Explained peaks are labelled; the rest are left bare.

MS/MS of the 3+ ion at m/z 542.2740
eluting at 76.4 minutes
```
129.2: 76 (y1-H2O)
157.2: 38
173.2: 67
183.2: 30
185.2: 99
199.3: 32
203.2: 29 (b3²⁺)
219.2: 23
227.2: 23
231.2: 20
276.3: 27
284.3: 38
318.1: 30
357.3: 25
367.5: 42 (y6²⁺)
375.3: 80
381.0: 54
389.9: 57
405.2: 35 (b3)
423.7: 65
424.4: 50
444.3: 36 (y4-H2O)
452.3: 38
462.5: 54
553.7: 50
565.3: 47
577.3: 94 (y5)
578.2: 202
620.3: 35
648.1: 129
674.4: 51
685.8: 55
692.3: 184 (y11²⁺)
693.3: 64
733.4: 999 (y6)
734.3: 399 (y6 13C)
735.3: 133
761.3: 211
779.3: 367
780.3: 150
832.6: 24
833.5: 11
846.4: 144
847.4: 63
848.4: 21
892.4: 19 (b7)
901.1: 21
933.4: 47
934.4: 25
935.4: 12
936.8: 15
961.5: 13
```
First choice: LKYIMQDRDNNSK - fairly high
Molecular formula: C68H113N21O23S
Mass error: -2.3 ppm
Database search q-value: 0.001
Source protein: Maestro heat-like repeat family member 8 (Mroh8, E9PYI4)
Protein's organism: Mus musculus
Precursor neutral mass: 1623.800 Da

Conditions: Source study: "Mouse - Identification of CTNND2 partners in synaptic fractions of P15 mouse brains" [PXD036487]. The sample is from Mus musculus. Experimental condition: strain: Swiss; material: brain synaptic membrane fraction; time: postnatal day 15. The protein sample was treated with trypsin for digestion. The spectra come from Orbitrap Fusion, and fragmentation was by HCD. Fragment tolerance: 0.5 m/z.